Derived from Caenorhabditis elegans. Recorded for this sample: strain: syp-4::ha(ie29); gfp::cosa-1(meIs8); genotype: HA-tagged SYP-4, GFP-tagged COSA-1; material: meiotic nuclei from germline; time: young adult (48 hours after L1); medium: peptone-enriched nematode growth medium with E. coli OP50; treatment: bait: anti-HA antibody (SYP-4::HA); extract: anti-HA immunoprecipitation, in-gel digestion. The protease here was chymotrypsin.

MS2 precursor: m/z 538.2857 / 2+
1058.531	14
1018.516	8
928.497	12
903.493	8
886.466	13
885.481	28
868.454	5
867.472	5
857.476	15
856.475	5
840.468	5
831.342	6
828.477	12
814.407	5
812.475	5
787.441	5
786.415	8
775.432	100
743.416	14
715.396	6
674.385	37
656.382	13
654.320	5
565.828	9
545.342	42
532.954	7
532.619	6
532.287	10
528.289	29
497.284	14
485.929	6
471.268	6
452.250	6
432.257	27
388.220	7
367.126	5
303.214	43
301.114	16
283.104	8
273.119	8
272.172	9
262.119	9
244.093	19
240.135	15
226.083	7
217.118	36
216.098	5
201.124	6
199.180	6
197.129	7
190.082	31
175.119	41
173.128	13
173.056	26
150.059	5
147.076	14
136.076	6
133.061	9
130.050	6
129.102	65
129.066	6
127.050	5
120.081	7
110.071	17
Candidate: FGGASKGPQAR [90%]
Molecular formula: C46H74N16O14
Error: -0.2 ppm
Cleavages seen: 7 of 10
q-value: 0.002
Protein match: RNA helicase (ddx-17, Q9XUW5)
Precursor neutral mass: 1074.557 Da
Specificity: one end was not made by the enzyme
Order taken from the database: P8-A10
Peak identities: 175.12 y1; 471.27 y4; 528.29 y5; 656.38 y6; 743.42 y7; 928.50 y10; 262.12 b3; 120.08 F immonium